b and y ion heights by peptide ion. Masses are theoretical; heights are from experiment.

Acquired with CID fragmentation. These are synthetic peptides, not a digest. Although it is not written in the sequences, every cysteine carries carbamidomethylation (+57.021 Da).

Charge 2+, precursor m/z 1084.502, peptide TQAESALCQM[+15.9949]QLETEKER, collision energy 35
[304.162,3] y2
[430.193,6] b4
[432.257,48] y3
[517.225,6] b5
[561.299,22] y4
[588.262,8] b6
[590.287,4] y9++
[654.317,3] y10++
[662.347,93] y5
[701.346,12] b7
[734.332,9] y11++
[791.389,98] y6
[826.393,21] y13++
[861.377,16] b8
[869.909,83] y14++
[904.473,66] y7
[934.430,34] y15++
[969.948,87] y16++
[989.436,12] b9
[997.446,2] b17++
[1032.532,41] y8
[1136.471,6] b10
[1179.567,39] y9
[1264.530,9] b11
[1307.626,40] y10
[1377.614,16] b12
[1467.657,100] y11
[1506.656,13] b13
[1580.741,37] y12
[1607.704,3] b14
[1651.778,13] y13
[1736.747,6] b15
[1738.810,11] y14
[1864.842,3] b16
[1867.852,3] y15
[1938.890,5] y16
[1993.884,11] b17

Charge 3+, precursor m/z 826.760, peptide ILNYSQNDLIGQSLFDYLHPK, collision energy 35
[244.166,2] y2
[329.190,1] y5++
[341.218,6] b3
[381.224,2] y3
[386.703,1] y6++
[460.237,1] y7++
[494.309,1] y4
[504.282,4] b4
[516.779,1] y8++
[560.295,1] y9++
[591.314,2] b5
[624.325,1] y10++
[652.835,5] y11++
[657.372,4] y5
[709.377,3] y12++
[719.372,1] b6
[765.919,4] y13++
[772.399,4] y6
[880.454,14] y15++
[919.467,9] y7
[944.484,20] y16++
[948.442,2] b8
[988.000,100] y17++
[1032.551,2] y8
[1061.526,5] b9
[1069.531,55] y18++
[1118.058,12] b19++
[1119.583,4] y9
[1166.584,1] b20++
[1174.610,4] b10
[1183.095,8] y20++
[1231.632,1] b11
[1247.642,1] y10
[1304.663,4] y11
[1359.690,1] b12
[1417.747,1] y12
[1446.722,1] b13
[1530.832,1] y13
[1559.806,1] b14
[1645.858,1] y14
[1706.875,1] b15
[1759.901,1] y15
[1821.902,1] b16
[1984.965,1] b17

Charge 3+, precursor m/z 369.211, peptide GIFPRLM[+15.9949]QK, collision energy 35
[138.089,1] y2++
[147.113,1] y1
[171.113,14] b2
[268.149,1] y4++
[275.171,1] y2
[286.171,1] b5++
[318.181,3] b3
[342.713,1] b6++
[346.200,1] y5++
[394.726,18] y6++
[415.234,2] b4
[416.231,1] b7++
[468.260,100] y7++
[524.802,1] y8++
[535.291,1] y4
[571.335,1] b5
[684.419,1] b6
[691.392,1] y5

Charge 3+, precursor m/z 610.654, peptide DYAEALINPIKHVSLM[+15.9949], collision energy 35
[279.098,10] b2
[279.137,10] y2
[350.135,5] b3
[366.169,1] y3
[422.241,1] y7++
[465.238,1] y4
[470.768,3] y8++
[479.177,5] b4
[527.789,9] y9++
[550.214,4] b5
[584.331,11] y10++
[602.297,3] y5
[640.873,10] y11++
[663.298,4] b6
[676.392,36] y12++
[683.362,1] b12++
[730.392,1] y6
[732.896,1] b13++
[740.913,38] y13++
[776.383,100] b7
[776.412,100] b14++
[776.432,100] y14++
[832.954,5] b15++
[843.476,1] y7
[857.963,1] y15++
[890.425,1] b8
[940.528,1] y8
[987.478,1] b9
[1054.571,1] y9
[1100.562,1] b10
[1167.655,1] y10
[1228.657,1] b11
[1365.716,1] b12
[1551.817,1] b14
[1551.856,1] y14

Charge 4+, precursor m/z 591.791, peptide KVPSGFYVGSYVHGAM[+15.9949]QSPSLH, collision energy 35
[206.631,1] b4++
[227.126,1] y4++
[228.171,2] b2
[235.142,2] b5++
[269.161,1] y2
[308.676,1] b6++
[325.223,1] b3
[356.193,1] y3
[408.189,2] y7++
[412.255,1] b4
[443.708,1] y8++
[448.212,1] y12+++
[453.246,21] y4
[468.253,13] b9++
[469.277,5] b5
[472.219,1] y9++
[474.579,1] b13+++
[477.222,4] y13+++
[493.586,1] b14+++
[496.230,8] y14+++
[511.769,9] b10++
[517.265,6] b15+++
[540.278,7] y5
[540.748,7] y10++
[566.277,8] b16+++
[593.301,1] b11++
[616.345,20] b6
[637.973,37] b18+++
[642.835,2] b12++
[651.637,8] y18+++
[668.336,5] y6
[670.324,1] b19+++
[671.814,10] y12++
[680.648,1] y19+++
[699.335,1] b20+++
[711.364,2] b13++
[715.330,37] y13++
[743.841,100] y14++
[775.394,4] b15++
[779.409,42] b7
[793.375,30] y15++
[815.372,1] y7
[848.911,3] b16++
[874.907,2] y16++
[878.477,7] b8
[886.409,1] y8
[912.941,2] b17++
[935.499,1] b9
[943.430,2] y9
[948.441,1] y17++
[956.457,2] b18++
[1020.468,1] y19++
[1022.531,1] b10
[1048.499,1] b20++
[1080.489,1] y10
[1118.528,1] y21++
[1179.557,1] y11
[1185.594,1] b11
[1342.621,1] y12
[1421.721,1] b13
[1486.674,1] y14

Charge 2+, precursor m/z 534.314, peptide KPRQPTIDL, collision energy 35
[226.155,2] b2
[247.129,4] y2
[304.187,1] b5++
[354.711,3] b6++
[360.213,1] y3
[382.256,2] b3
[411.253,27] b7++
[421.740,1] y7++
[468.767,100] b8++
[470.267,5] y8++
[510.315,5] b4
[558.313,3] y5
[607.367,1] b5
[686.372,1] y6
[708.415,2] b6
[821.499,6] b7
[842.473,3] y7
[936.526,1] b8
[939.526,11] y8